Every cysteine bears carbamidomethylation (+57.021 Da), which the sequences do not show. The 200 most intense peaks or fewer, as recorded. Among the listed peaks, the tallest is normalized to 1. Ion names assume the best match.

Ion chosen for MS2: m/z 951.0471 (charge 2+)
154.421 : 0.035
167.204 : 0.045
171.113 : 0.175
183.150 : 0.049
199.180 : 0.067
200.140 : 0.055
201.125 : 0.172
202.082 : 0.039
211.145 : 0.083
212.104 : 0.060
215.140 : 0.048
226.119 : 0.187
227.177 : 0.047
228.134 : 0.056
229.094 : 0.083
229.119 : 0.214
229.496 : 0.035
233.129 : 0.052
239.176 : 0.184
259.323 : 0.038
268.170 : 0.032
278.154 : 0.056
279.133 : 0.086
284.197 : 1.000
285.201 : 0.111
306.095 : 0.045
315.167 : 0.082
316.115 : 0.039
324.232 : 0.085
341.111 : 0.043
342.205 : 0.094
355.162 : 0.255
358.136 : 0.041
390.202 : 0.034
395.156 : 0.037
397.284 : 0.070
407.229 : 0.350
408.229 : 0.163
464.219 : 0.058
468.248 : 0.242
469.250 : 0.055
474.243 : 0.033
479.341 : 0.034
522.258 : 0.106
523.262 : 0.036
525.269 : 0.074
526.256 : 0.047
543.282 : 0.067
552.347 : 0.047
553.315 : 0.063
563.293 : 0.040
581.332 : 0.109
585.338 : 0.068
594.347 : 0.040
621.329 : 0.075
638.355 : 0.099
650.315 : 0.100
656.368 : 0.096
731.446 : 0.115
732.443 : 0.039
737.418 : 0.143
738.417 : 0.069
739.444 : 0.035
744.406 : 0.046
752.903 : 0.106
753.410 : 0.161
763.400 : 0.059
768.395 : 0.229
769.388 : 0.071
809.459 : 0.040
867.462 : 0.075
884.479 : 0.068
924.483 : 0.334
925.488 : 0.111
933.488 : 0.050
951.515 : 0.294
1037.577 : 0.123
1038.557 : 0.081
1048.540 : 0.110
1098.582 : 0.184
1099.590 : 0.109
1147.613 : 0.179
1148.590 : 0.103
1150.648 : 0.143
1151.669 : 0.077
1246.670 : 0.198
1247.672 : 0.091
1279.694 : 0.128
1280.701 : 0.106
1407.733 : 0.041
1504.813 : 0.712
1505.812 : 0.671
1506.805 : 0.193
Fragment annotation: y3 +PYK = 407.229; y4 +D = 522.258; y5 +V = 621.329; y6 +F = 768.395; y7 +V = 867.462; y8 +G = 924.483; y9 +L = 1037.577; y10 +L = 1150.648; y11 +E = 1279.694; y12 +Q = 1407.733; y13 +P = 1504.813; y13 2+ = 752.903; y14 2+ +I = 809.459; b2 +GL = 171.113; b3 +I = 284.197; b4 +I = 397.284; y3-NH3 = 390.202; y13-NH3 2+ = 744.406; internal IP-CO = 183.150; internal LI-CO = 199.180; internal IP = 211.145; internal PQ = 226.119; internal LI = 227.177; internal IIP = 324.232; internal PQE = 355.162; internal IPQE = 468.248; internal PQELL = 581.332; internal PQELLG = 638.355; b3 isotope = 285.201; y3 isotope = 408.229; internal IPQE isotope = 469.250; y4 isotope = 523.262; y13 2+ isotope = 753.410; y8 isotope = 925.488; y11 isotope = 1280.701; y13 isotope = 1505.812; y13 2nd isotope = 1506.805
ID: GLIIPQELLGVFVDPYK (confident, 99%)
Modifications: none; Elemental formula: C92H145N19O24; Calculated mass: 1900.0710 Da; Precursor mass error: +4.6 ppm; Share of listed intensity explained: 59%; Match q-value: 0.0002; Measured neutral mass: 1900.080 Da; Order taken from the database: G1-L2, P15-K17
Probable second peptide in the scan: DLLSNIVVDAVLSVADMK, charge 2, m/z 951.53; its peaks: b2 = 229.119; y2 = 278.154; b3 = 342.205; y4 = 464.219; b5 = 543.282; y6 = 650.315; y7 = 763.400; y10 = 1048.540; y11 = 1147.613; y12 = 1246.670

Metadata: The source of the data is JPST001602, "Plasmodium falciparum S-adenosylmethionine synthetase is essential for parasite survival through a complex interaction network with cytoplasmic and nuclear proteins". Conditions of this sample: organism: Plasmodium falciparum; strain: NF54; extract: streptavidin pull-down of biotinylated proteins; method: nanoLC-MS/MS Orbitrap Exploris 480 DDA positive mode. Digestion was done with trypsin. Fragmentation technique: HCD.